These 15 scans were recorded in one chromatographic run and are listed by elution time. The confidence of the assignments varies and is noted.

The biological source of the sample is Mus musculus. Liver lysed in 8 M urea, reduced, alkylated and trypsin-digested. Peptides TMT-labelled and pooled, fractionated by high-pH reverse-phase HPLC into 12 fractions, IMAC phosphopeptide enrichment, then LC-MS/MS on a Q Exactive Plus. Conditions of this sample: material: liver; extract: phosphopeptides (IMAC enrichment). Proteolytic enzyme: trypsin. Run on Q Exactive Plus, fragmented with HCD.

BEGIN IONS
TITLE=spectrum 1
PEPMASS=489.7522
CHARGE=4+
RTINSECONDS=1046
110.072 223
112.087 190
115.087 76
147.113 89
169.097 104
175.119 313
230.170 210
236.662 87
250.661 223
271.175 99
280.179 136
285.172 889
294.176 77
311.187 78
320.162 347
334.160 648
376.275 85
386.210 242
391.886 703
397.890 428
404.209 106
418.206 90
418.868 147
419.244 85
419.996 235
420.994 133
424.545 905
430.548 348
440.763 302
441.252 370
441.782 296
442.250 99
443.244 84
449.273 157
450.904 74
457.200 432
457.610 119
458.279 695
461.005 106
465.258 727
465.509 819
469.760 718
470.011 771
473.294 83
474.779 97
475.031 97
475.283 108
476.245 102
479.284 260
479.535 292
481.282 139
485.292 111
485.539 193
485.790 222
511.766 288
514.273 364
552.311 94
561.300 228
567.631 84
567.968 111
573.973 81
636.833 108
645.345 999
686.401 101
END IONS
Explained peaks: y14^2+ 645.35; b4-H3PO4^2+ 285.17; prec-H3PO4^4+ M+1 465.51; prec-H3PO4^4+ 465.26; b4^2+ 334.16; y6 514.27; y1 175.12; y11^2+ 511.77; y12^2+ 561.30; imm(H) 110.07; b3^2+ 250.66; tag ion 230.17; imm(R-NH3) 112.09; y14-NH3^2+ 636.83; y10^2+ 476.25; b6^2+ 418.21
Hits:
1) [+229.1629]-GGRS[+79.9663]PAVASGHRPGAGGR 90%
Formula: C74[13C]4H132N30[15N]O26P; Precursor mass error: -0.3 ppm; Matched intensity: 37%; Bond coverage: 7 of 17; Observed mass: 1954.980 Da

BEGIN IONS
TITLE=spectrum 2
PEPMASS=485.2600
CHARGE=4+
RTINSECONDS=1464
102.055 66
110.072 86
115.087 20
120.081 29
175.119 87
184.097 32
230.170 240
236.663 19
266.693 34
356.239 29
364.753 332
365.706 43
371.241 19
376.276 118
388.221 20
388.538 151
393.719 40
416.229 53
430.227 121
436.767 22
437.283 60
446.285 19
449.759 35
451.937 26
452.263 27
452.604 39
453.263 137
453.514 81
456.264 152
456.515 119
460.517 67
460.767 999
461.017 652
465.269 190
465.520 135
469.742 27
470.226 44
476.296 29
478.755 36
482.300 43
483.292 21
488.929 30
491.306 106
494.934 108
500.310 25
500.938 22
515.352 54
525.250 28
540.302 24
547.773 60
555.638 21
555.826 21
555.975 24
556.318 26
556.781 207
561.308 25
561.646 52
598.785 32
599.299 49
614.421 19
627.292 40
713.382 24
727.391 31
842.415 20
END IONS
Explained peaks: prec-H3PO4^4+ 460.77; prec-H3PO4^4+ M+1 461.02; y4^2+ 364.75; tag ion 230.17; b8-H3PO4^2+ 556.78; b5^2+ 430.23; y1 376.28; y7-H3PO4^2+ 491.31; imm(E) 102.06; y2-NH3 515.35; b2-H2O 482.30; b4^2+ 365.71; b6^2+ 478.76; y2^2+ 266.69; y4-NH3^2+ 356.24; b2 500.31; b4-NH3 713.38; b2-NH3 483.29; y8-H3PO4^2+ 555.83; b5-NH3 842.42; y3-NH3 614.42
Hits:
1) [+229.1629]-RNTEEPSS[+79.9663]PVRK[+229.1629] 80%
2) [+229.1629]-RNTEEPS[+79.9663]SPVRK[+229.1629] 15%
The doubt is over which residue is modified.
Observed mass: 1937.011 Da

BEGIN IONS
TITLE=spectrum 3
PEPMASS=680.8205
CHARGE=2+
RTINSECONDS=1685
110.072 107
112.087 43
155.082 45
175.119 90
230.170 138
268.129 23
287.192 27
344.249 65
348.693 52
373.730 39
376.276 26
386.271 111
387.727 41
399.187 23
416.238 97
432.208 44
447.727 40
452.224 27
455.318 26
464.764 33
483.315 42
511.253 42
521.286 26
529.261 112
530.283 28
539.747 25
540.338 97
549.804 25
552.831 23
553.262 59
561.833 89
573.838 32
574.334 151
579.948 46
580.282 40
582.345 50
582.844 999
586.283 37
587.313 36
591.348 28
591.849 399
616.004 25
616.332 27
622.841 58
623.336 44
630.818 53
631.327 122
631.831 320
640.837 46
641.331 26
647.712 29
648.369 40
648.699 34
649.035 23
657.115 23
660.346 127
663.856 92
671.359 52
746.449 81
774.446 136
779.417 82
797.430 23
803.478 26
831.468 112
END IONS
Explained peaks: prec-H3PO4^2+ 631.83; tag ion 230.17; b1 386.27; y1 175.12; imm(R-NH3) 112.09; b2 483.32
Hits:
1) [+229.1629]-RPS[+79.9663]ALS[+79.9663]QGR 90%
Formula: C47[13C]4H92N17[15N]O21P2; Precursor mass error: +0.0 ppm; Matched intensity: 15%; Bond coverage: 3 of 8; Observed mass: 1359.626 Da

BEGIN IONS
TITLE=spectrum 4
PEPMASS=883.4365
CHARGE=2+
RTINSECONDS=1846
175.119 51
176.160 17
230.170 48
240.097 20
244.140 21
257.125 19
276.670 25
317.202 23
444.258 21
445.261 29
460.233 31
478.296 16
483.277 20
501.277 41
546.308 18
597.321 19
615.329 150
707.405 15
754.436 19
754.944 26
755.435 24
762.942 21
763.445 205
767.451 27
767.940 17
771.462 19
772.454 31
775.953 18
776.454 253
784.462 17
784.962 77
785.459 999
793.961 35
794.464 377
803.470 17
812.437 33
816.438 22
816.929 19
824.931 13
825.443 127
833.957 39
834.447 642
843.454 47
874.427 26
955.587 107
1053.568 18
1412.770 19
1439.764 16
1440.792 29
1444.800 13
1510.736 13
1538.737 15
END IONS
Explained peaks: prec-H3PO4^2+ 834.45; b4-H3PO4 615.33; y7-H3PO4 955.59; y1 175.12; tag ion 230.17; y5-H3PO4 501.28; b2 445.26; prec-H2O^2+ 874.43; b1 317.20; y4-H3PO4 444.26; y2-H3PO4 244.14; y7 1053.57; b3 546.31; y7-H3PO4^2+ 478.30
Hits:
1) [+229.1629]-SQTS[+79.9663]PK[+229.1629]GSLS[+79.9663]R 85%
2) [+229.1629]-SQTS[+79.9663]PK[+229.1629]GS[+79.9663]LSR 10%
The doubt is over which residue is modified.
Formula: C62[13C]8H124N18[15N]2O28P2; Precursor mass error: +0.4 ppm; Matched intensity: 31%; Bond coverage: 5 of 10; Observed mass: 1764.858 Da

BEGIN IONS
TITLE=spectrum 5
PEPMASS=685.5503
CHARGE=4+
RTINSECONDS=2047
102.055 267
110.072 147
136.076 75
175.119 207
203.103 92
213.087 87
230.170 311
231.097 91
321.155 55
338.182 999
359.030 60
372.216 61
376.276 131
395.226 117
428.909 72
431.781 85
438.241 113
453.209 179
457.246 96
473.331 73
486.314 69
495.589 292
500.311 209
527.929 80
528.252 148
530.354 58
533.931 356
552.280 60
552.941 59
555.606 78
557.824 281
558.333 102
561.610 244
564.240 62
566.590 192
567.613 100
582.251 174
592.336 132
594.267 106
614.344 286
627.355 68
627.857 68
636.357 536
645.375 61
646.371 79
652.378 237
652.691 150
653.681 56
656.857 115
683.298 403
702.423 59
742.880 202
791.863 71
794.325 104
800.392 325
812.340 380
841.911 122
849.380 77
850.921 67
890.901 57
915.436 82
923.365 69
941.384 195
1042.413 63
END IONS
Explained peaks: y2 338.18; y5 683.30; y6 812.34; b10-H3PO4^2+ 800.39; tag ion 230.17; b5^2+ 557.82; imm(E) 102.06; b4^2+ 500.31; y1 175.12; b9-H3PO4^2+ 742.88; y7 941.38; b10^3+ 566.59; y3 453.21; y4 582.25; b9^3+ 528.25; imm(H) 110.07; b6-H3PO4^2+ 592.34; b7-H3PO4^2+ 656.86; y6-H2O 794.33; TE-CO internal 203.10; TE internal 231.10; TE-H2O internal 213.09; b3^2+ 431.78; b12-H3PO4^2+ 915.44; b10^2+ 849.38; imm(Y) 136.08; b9^2+ 791.86; y7-H2O 923.37; b11-H3PO4^2+ 850.92; y4-H2O 564.24; b5^3+ 372.22; b11-H2O^2+ 890.90; y2-NH3 321.16
Hits:
1) [+229.1629]-QK[+229.1629]FHDS[+79.9663]EGDDTEETEDYR 99%
Formula: C106[13C]8H170N27[15N]2O47P; Precursor mass error: -1.1 ppm; Matched intensity: 60%; Bond coverage: 12 of 17; Observed mass: 2738.172 Da

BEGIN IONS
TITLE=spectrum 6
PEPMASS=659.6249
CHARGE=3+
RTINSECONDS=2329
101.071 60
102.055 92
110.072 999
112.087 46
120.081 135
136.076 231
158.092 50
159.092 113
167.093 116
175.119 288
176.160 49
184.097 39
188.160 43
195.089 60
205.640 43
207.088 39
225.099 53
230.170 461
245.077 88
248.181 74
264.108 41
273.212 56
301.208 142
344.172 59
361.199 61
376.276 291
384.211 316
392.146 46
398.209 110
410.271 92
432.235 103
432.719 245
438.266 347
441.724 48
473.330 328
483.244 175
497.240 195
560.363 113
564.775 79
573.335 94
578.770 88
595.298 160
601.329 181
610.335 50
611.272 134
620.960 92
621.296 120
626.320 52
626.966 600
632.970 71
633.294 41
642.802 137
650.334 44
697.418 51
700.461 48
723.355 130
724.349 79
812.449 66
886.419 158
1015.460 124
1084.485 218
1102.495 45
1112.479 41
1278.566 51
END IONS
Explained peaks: imm(H) 110.07; prec-H3PO4^3+ 626.97; tag ion 230.17; b2 438.27; y1 175.12; b6-H3PO4^2+ 432.72; imm(Y) 136.08; y8-H3PO4 1084.49; b7-H3PO4^2+ 497.24; b3 601.33; y4 595.30; y6 886.42; b1 301.21; b9-H3PO4^2+ 642.80; y9-H3PO4^2+ 611.27; y5 723.36; y7 1015.46; GH-CO internal 167.09; imm(W) 159.09; b5^2+ 398.21; y3 432.24; a3 573.34; imm(E) 102.06; a2 410.27; b8-H3PO4^2+ 578.77; y2 361.20; GH internal 195.09; imm(Q) 101.07; y2-NH3 344.17; a1 273.21; y10-H3PO4 1278.57; y1-NH3 158.09; imm(R-NH3) 112.09
Hits:
1) [+229.1629]-AHYGHS[+79.9663]EYQYAWR 99%
Formula: C85[13C]4H119N23[15N]O26P; Precursor mass error: -2.1 ppm; Matched intensity: 68%; Bond coverage: 11 of 12; Observed mass: 1975.853 Da

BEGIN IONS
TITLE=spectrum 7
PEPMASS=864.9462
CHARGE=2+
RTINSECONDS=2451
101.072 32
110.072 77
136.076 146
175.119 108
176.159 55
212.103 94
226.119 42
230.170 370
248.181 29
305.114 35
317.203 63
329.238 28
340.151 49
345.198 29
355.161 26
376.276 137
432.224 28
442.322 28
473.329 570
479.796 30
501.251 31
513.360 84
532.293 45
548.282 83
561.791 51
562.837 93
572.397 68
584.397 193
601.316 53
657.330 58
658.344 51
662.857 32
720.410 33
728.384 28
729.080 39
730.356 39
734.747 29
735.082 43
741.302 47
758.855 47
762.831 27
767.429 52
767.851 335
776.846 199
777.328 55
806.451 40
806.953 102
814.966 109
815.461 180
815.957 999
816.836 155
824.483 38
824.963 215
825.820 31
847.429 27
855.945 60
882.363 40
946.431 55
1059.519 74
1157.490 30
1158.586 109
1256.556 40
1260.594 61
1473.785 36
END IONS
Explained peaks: prec-H3PO4^2+ 815.96; y2 473.33; tag ion 230.17; y1 376.28; b9-H3PO4 1158.59; b8-H3PO4 1059.52; y3 572.40; b1 317.20; prec-H2O^2+ 855.95; b7-H3PO4 946.43; b4-H3PO4 601.32; b3 532.29; b9 1256.56; b5-H3PO4 730.36; imm(Q) 101.07; b8 1157.49
Hits:
1) [+229.1629]-SSQS[+79.9663]ESEIVPK[+229.1629] 55%
2) [+229.1629]-SSQSES[+79.9663]EIVPK[+229.1629] 40%
The doubt is over which residue is modified.
Observed mass: 1727.878 Da

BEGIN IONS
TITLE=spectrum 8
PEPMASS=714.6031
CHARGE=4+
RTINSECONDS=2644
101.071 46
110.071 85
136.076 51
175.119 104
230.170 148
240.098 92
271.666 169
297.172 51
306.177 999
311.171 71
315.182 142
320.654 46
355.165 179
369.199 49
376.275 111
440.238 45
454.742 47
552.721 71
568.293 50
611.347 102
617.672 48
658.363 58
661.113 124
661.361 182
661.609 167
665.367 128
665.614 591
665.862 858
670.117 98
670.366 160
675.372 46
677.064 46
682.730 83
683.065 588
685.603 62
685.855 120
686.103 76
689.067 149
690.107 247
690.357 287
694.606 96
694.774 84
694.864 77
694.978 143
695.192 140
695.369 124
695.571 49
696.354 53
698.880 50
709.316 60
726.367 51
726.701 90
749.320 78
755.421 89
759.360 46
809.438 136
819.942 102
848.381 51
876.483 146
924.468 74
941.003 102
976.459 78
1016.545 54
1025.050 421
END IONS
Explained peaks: y16^2+ 1025.05; prec-H3PO4^4+ M+1 690.36; prec-H3PO4^4+ 690.11; b4-H3PO4^2+ 355.17; b3-H3PO4^2+ 271.67; tag ion 230.17; y13^2+ 876.48; y7 809.44; y1 175.12; y12^2+ 819.94; y14^2+ 941.00; y11^2+ 755.42; imm(H) 110.07; y8 924.47; b7^2+ 552.72; y16-NH3^2+ 1016.55; y6 696.35; y5 568.29; y10^2+ 698.88; y3 369.20; b3^2+ 320.65; imm(Q) 101.07; y4 440.24
Hits:
1) [+229.1629]-RS[+79.9663]SS[+79.9663]PAELELK[+229.1629]DDLQQAHGR 50%
2) [+229.1629]-RSS[+79.9663]S[+79.9663]PAELELK[+229.1629]DDLQQAHGR 50%
The doubt is over which residue is modified.
Observed mass: 2854.383 Da

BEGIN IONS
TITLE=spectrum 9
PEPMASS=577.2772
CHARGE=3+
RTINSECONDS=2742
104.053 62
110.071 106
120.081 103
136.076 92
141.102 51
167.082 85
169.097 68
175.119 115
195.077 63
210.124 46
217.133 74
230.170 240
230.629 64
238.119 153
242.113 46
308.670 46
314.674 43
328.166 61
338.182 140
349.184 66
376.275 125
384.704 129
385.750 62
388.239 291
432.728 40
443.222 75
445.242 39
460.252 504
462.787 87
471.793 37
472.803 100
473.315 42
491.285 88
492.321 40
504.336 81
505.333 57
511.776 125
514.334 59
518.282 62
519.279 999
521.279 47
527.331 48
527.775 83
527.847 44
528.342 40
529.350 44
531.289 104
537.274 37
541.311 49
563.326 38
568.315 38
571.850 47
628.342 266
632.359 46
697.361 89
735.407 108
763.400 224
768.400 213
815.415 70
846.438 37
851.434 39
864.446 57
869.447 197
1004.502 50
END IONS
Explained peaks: b3 519.28; y4 460.25; b2 388.24; y6 628.34; tag ion 230.17; b5 763.40; y8-H3PO4 768.40; y9-H3PO4 869.45; y8-H3PO4^2+ 384.70; y1 175.12; a5 735.41; y5 531.29; imm(F) 120.08; y7-H3PO4 697.36; a3 491.29; y4-NH3 443.22; PA internal 169.10; y7-H3PO4^2+ 349.18; y4^2+ 230.63; imm(M) 104.05; b6 864.45; PA-CO internal 141.10; b8-H3PO4 1004.50; y6^2+ 314.67; b6-H2O 846.44
Hits:
1) [+229.1629]-SAMPFTAS[+79.9663]PAPSTR 99%
Formula: C69[13C]4H118N18[15N]O25PS; Precursor mass error: -0.7 ppm; Matched intensity: 63%; Bond coverage: 8 of 13; Observed mass: 1728.810 Da

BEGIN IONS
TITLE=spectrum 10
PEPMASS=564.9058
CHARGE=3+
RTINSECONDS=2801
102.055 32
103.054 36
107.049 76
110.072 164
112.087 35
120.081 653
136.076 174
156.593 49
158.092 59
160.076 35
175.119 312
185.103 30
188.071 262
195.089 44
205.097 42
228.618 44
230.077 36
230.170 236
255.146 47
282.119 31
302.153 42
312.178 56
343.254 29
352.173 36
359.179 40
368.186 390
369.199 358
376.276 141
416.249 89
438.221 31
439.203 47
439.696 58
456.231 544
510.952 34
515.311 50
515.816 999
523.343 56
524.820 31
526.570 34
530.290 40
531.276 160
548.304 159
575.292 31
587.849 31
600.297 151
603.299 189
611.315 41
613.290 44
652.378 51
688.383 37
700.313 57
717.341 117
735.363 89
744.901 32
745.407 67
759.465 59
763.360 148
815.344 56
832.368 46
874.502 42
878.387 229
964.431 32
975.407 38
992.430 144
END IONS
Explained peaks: imm(F) 120.08; y4 456.23; y3 369.20; y1 175.12; tag ion 230.17; b5-H3PO4 878.39; y5 603.30; imm(Y) 136.08; imm(H) 110.07; b2 531.28; b3-H3PO4 600.30; b4-H3PO4 763.36; b6-H3PO4 992.43; y6 717.34; b1 416.25; y1-NH3 158.09; y6-NH3 700.31; y7-NH3 815.34; y2 312.18; y2^2+ 156.59; y4-NH3 439.20; y7 832.37; GH internal 195.09; y4^2+ 228.62; y5^2+ 302.15; y6^2+ 359.18; DN internal 230.08; y3-NH3 352.17; imm(R-NH3) 112.09; SGH internal 282.12; y4-H2O 438.22; y3^2+ 185.10
Hits:
1) [+229.1629]-WDS[+79.9663]YDNFSGHR 99%
Formula: C69[13C]4H99N19[15N]O25P; Precursor mass error: +1.4 ppm; Matched intensity: 58%; Bond coverage: 9 of 10; Observed mass: 1691.696 Da

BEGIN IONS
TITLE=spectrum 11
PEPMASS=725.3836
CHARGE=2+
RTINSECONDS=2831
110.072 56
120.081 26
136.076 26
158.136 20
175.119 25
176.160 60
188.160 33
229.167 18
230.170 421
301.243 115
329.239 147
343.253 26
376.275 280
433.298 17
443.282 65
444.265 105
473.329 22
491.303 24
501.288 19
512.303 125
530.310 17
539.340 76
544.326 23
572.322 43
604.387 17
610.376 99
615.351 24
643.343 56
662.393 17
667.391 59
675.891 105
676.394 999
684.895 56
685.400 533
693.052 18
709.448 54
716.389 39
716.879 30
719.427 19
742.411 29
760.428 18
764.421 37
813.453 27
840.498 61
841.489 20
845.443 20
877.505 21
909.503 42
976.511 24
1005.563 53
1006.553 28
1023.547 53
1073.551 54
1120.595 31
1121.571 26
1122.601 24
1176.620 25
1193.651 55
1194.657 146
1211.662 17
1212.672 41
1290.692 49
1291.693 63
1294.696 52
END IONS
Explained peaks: prec-H3PO4^2+ 676.39; tag ion 230.17; y1 376.28; b1 329.24; b3-H3PO4 512.30; a1 301.24; y3 610.38; y2 539.34; b2 443.28; b4-H3PO4 643.34; y4 709.45; y7-H3PO4 1023.55; y6-H3PO4 909.50; b5-H3PO4 742.41; b6-H3PO4 813.45; imm(Y) 136.08; b7-H3PO4 976.51
Hits:
1) [+229.1629]-VNS[+79.9663]MVAYK[+229.1629] 99%
Formula: C56[13C]8H107N12[15N]2O19PS; Precursor mass error: +1.5 ppm; Matched intensity: 53%; Bond coverage: 6 of 7; Observed mass: 1448.753 Da
Another precursor seems to contribute: [+229.1629]-VDGALC[+57.0215]LDK[+229.1629], charge 2, m/z 724.91; its peaks: b2 444.27; y2 491.30; b3 501.29; b4 572.32; y3 604.39; y4 764.42; b6 845.44; y5 877.51; y7 1005.56; b8 1073.55; y8 1120.60

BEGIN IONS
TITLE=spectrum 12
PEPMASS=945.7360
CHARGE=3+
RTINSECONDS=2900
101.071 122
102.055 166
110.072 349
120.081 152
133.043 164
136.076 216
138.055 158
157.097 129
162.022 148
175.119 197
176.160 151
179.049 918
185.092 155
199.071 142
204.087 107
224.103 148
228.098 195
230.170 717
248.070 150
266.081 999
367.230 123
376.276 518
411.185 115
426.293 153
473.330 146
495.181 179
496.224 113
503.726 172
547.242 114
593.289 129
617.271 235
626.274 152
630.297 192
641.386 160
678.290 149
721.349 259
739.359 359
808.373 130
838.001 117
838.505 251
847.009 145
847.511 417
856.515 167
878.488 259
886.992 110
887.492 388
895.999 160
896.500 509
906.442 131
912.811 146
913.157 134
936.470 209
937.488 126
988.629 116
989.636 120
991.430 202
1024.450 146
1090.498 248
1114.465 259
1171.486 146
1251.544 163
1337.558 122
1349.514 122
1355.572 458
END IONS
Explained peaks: y2 266.08; y1 179.05; tag ion 230.17; y13 1355.57; b4 739.36; imm(H) 110.07; b4-H2O 721.35; y10 1114.47; imm(E) 102.06; imm(C(cam)) 133.04; b4-H3PO4 641.39; b2-H3PO4 426.29; y2-H2O 248.07; y13^2+ 678.29; y11 1171.49; b7-H3PO4 1024.45; b5-H3PO4 808.37; b3-H2O 593.29; imm(Q) 101.07; y13-H2O 1337.56; b10-H2O 1349.51; b1 411.19
Hits:
1) [+229.1629]-T[+79.9663]LSQS[+79.9663]SESGTLPSGPPGHTMEVSC[+57.0215] 65%
2) [+229.1629]-T[+79.9663]LSQSS[+79.9663]ESGTLPSGPPGHTMEVSC[+57.0215] 20%
3) [+229.1629]-T[+79.9663]LSQSSES[+79.9663]GTLPSGPPGHTMEVSC[+57.0215] 5%
The doubt is over which residue is modified.
Observed mass: 2834.186 Da

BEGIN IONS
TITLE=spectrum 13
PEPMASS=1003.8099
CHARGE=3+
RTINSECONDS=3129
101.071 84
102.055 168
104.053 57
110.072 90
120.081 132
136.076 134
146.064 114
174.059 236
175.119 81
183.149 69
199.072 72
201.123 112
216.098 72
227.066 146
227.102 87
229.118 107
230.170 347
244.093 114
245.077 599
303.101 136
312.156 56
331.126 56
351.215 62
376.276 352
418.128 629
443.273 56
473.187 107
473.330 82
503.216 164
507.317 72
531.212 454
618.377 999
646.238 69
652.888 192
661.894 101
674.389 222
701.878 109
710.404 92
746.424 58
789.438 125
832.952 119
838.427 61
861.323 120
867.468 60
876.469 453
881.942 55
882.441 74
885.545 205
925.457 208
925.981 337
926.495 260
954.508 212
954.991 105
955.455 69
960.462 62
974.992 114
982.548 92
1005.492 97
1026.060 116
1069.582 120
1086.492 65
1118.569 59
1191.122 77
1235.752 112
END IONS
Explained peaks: y9^2+ 618.38; b3 418.13; ED internal 245.08; b4 531.21; y15-H3PO4^2+ 876.47; y1 376.28; tag ion 230.17; b1 174.06; y15^2+ 925.46; y6 885.55; y10-H3PO4^2+ 652.89; imm(E) 102.06; a4 503.22; ED-H2O internal 227.07; b2 303.10; imm(F) 120.08; y13-H3PO4^2+ 789.44; b7 861.32; y19-H3PO4^2+ 1069.58; y14-H3PO4^2+ 832.95; y18-H3PO4^2+ 1026.06; a1 146.06; DQ internal 244.09; y16^2+ 974.99; y9 1235.75; SL internal 201.12; y10^2+ 701.88; DI internal 229.12; EDID internal 473.19; y17-H3PO4^2+ 982.55; y11-H3PO4^2+ 710.40; imm(Q) 101.07; y21-H3PO4^2+ 1191.12; y14^2+ M+1 882.44; QS internal 216.10; b5 646.24; PPR internal 351.22; y13^2+ 838.43; y19^2+ 1118.57; imm(M) 104.05; y6^2+ 443.27; DQS internal 331.13; y14^2+ 881.94
Hits:
1) [+42.0106]-MEDIDQSSLVSSSADS[+79.9663]PPRPPPAFK[+229.1629] 99%
Formula: C124[13C]4H203N31[15N]O47PS; Precursor mass error: +1.2 ppm; Matched intensity: 77%; Bond coverage: 15 of 24; Observed mass: 3008.408 Da

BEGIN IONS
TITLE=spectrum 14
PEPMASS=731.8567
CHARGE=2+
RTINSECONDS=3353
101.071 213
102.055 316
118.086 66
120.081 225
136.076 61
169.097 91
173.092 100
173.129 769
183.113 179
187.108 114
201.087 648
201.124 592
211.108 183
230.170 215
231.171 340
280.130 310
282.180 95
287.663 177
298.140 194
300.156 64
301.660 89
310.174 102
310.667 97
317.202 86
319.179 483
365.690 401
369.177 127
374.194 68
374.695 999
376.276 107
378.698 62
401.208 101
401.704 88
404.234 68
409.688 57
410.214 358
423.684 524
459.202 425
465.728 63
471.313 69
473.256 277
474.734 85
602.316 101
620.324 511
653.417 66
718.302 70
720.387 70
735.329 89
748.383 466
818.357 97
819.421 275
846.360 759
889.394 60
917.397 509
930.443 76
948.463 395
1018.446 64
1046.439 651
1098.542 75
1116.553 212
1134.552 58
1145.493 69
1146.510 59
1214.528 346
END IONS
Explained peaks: b5 846.36; b7 1046.44; b4-H3PO4 620.32; b6 917.40; b5-H3PO4 748.38; b7-H3PO4 948.46; b9-H2O 1214.53; y2 231.17; imm(E) 102.06; b3-H3PO4 473.26; b6-H3PO4 819.42; imm(F) 120.08; tag ion 230.17; imm(Q) 101.07; b1 317.20; b4 718.30; b2 404.23; y1 118.09; AEV internal 300.16; a7 1018.45; y10 1146.51
Hits:
1) [+229.1629]-SSS[+79.9663]FQAEVSLV 95%
Formula: C58[13C]4H101N13[15N]O24P; Precursor mass error: +2.3 ppm; Matched intensity: 40%; Bond coverage: 8 of 10; Observed mass: 1461.699 Da

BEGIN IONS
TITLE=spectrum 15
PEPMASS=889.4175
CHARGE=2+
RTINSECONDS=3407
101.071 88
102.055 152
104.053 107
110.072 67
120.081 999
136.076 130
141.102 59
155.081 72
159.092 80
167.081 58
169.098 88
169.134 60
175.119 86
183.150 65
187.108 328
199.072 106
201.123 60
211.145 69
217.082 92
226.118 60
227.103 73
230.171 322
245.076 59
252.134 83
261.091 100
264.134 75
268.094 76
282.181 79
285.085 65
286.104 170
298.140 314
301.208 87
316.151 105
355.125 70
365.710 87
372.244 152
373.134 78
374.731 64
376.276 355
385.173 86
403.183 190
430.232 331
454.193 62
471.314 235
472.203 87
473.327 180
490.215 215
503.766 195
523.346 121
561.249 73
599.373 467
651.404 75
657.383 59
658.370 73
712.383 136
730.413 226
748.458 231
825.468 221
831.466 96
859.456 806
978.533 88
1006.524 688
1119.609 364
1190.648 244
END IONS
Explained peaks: imm(F) 120.08; b6 859.46; b7 1006.52; b4 599.37; b8 1119.61; y2-H3PO4 187.11; tag ion 230.17; b9 1190.65; b3 471.31; b5 730.41; y5-H3PO4 490.22; y4-H3PO4 403.18; b2 372.24; imm(E) 102.06; imm(M) 104.05; SE-H2O internal 199.07; y3-H3PO4 316.15; ME internal 261.09; a6 831.47; SE internal 217.08; imm(Q) 101.07; a7 978.53; b1 301.21; y6-H3PO4 561.25; y2 285.09
Hits:
1) [+229.1629]-AAVQMEFLASSES[+79.9663]V 90%
2) [+229.1629]-AAVQMEFLASS[+79.9663]ESV 5%
The doubt is over which residue is modified.
Formula: C71[13C]4H122N16[15N]O28PS; Precursor mass error: -0.2 ppm; Matched intensity: 59%; Bond coverage: 10 of 13; Observed mass: 1776.820 Da